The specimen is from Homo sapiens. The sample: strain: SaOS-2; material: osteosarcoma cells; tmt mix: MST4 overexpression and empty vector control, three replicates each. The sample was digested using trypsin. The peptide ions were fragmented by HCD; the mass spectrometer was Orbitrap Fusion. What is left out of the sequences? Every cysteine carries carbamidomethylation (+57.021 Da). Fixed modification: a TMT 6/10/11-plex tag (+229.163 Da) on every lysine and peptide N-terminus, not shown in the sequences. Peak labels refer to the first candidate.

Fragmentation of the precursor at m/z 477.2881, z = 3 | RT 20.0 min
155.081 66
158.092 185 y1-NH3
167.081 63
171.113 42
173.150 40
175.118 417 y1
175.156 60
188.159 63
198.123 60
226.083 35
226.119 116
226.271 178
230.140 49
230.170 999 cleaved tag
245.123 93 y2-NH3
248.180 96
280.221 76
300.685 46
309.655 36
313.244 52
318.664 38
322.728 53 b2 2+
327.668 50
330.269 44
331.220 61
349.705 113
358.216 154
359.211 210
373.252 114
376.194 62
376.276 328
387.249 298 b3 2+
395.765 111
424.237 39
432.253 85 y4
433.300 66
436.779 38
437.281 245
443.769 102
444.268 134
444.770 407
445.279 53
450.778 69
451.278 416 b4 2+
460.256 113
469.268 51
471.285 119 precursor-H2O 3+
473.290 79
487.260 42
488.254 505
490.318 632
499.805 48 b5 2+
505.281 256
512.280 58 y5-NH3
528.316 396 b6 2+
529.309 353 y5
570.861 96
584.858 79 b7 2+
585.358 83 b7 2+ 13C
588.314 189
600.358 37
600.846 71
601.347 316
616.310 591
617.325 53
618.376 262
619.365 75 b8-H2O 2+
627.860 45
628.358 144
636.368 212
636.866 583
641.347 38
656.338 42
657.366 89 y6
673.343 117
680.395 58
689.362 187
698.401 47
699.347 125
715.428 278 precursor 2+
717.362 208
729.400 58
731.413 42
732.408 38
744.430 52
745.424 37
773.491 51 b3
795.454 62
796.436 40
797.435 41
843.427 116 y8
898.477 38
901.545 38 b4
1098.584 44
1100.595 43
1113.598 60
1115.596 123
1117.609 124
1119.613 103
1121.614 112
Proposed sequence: KGEQPGLSR
Estimated confidence: 0.99
Modified residues: only the fixed ones | Theoretical neutral mass: 1428.8455 Da | Mass error: -2.1 ppm | Matched intensity: 31% | Bonds covered: 8 of 8 | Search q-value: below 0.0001 | Precursor neutral mass: 1428.842 Da | Residues whose order the peaks leave open: none